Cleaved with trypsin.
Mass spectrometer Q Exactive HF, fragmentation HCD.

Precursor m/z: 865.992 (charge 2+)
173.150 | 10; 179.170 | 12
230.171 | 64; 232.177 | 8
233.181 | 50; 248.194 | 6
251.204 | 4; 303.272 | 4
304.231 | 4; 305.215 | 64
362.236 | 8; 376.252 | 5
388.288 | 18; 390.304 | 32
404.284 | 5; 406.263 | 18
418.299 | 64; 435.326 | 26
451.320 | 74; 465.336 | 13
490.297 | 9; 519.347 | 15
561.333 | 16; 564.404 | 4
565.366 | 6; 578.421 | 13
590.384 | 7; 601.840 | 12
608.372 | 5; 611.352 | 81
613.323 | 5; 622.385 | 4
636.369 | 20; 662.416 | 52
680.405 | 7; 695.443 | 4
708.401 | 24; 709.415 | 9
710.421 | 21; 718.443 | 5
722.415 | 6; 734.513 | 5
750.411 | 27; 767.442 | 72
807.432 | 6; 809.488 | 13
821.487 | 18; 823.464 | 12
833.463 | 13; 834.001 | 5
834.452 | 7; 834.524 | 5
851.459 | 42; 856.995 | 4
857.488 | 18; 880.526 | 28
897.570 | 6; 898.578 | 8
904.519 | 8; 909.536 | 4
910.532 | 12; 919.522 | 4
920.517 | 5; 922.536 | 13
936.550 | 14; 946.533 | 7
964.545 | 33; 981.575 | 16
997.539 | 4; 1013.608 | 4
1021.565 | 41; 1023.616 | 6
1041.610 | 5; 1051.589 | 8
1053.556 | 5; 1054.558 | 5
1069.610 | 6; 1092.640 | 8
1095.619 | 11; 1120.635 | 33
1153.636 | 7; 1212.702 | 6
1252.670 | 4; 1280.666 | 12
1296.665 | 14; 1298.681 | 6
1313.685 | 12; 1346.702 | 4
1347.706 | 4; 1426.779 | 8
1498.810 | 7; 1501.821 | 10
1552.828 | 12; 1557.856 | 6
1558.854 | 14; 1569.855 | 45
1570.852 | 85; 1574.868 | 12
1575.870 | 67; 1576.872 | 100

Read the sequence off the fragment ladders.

Converting the precursor at m/z 865.992 (2+) to neutral mass gives 1729.969 Da.

y series (read from the C-terminus; start 19.018, water plus a proton):
y1 451.320: +432.302 = K(+304.21)
y2 611.352: +160.032 = C(+57.02)
y3 710.421: +99.069 = V
y4 767.442: +57.021 = G
y5 880.526: +113.084 = L/I
y6 981.575: +101.049 = T
y7 1095.619: +114.044 = N
y ion 1313.685: +218.066 = a gap that could be A + M(+15.99), or M + S
Whole peptide (MH+) minus the last y ion: 417.29 = L/I with the terminal +304.21

b series read N-terminus first; origin at a proton (1.007):
b1 418.299: +417.292 = L/I with the terminal +304.21
b ion 636.369: +218.070 = a gap that could be A + M(+15.99), or M + S
b ion 750.411: +114.042 = N
b ion 851.459: +101.048 = T
b ion 964.545: +113.086 = L/I
b ion 1021.565: +57.020 = G
b ion 1120.635: +99.070 = V
b ion 1280.666: +160.031 = C(+57.02)
Subtracting water and the last b ion from MH+: 432.30 = K(+304.21)

Putting the steps together: [TMTpro]-L{218.070}NTLGVC[Carbamidomethyl]K[TMTpro]. This is not a full sequence. Read L as L or I.

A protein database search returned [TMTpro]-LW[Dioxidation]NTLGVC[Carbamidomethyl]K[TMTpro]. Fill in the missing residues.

218.070: W[Dioxidation], 218.069 by calculation
Its calculated mass is 1729.968 Da, and the precursor gives 1729.969.

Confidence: probable, 90%
What each peak is: 611.352 (y2); 451.320 (y1); 767.442 (y4); 418.299 (b1); 305.215 (intact tag); 851.459 (b4); 1021.565 (b6); 964.545 (b5); 1120.635 (b7); 390.304 (a1); 880.526 (y5); 750.411 (b3); 710.421 (y3); 636.369 (b2); 857.488 (precursor-17^2); 981.575 (y6); 1296.665 (y8-17); 936.550 (a5); 1280.666 (b8); 1313.685 (y8); 823.464 (a4); 1095.619 (y7); 1092.640 (a7); 946.533 (b5-18); 722.415 (a3); 608.372 (a2); 1252.670 (a8); 856.995 (precursor-18^2)